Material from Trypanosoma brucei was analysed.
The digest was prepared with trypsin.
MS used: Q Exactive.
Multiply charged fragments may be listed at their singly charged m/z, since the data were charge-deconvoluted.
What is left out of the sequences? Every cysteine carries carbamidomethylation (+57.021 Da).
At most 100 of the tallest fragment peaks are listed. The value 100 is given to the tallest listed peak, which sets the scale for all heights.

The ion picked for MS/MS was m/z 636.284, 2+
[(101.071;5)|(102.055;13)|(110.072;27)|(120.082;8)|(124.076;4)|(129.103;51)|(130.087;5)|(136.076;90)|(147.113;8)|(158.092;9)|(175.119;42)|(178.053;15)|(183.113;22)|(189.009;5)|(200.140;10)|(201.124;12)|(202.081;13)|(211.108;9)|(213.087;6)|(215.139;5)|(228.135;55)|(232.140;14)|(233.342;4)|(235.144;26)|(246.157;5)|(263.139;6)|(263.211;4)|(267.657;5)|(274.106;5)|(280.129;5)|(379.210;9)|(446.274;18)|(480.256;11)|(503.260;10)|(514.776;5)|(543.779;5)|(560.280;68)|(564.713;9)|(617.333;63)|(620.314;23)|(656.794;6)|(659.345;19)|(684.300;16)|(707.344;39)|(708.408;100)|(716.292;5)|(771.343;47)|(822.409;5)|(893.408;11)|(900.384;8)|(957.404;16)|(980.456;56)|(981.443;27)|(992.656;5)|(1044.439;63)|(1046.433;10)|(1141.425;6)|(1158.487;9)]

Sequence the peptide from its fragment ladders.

The precursor ion (m/z 636.284, charge 2+) has a neutral mass of 1270.553 Da.

Stepping through the y ions from the C-terminus, beginning from water plus a proton (19.018):
y1 175.119: +156.101 = R
y2 232.140: +57.021 = G
y3 379.210: +147.070 = F
y4 480.256: +101.046 = T
y6 684.300: +204.044 = a mass that would fit G + M(+15.99)
y7 771.343: +87.043 = S
y8 900.384: +129.041 = E
y9 957.404: +57.020 = G
y10 1044.439: +87.035 = S
y11 1158.487: +114.048 = N
Between the last y ion and the whole peptide (MH+): 113.07 = L/I

What the steps support is LNSGES<gap 204.044>TFGR; they leave the rest open. Any L could be I.

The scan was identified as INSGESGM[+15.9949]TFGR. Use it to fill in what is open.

204.044 Da is GM[+15.9949], whose residues add up to 204.057.
The peptide's calculated mass is 1270.561 Da.

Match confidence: 90%
Interpreted peaks: 175.119 (y1), 232.140 (y2), 379.210 (y3), 480.256 (y4), 684.300 (y6), 771.343 (y7), 900.384 (y8), 957.404 (y9), 1044.439 (y10), 1158.487 (y11), 228.135 (b2), 158.092 (y1-17), 620.314 (y6-64), 707.344 (y7-64), 893.408 (y9-64), 211.108 (b2-17), 200.140 (a2), 274.106 (int. SGE), 102.055 (E immonium), 120.082 (F immonium)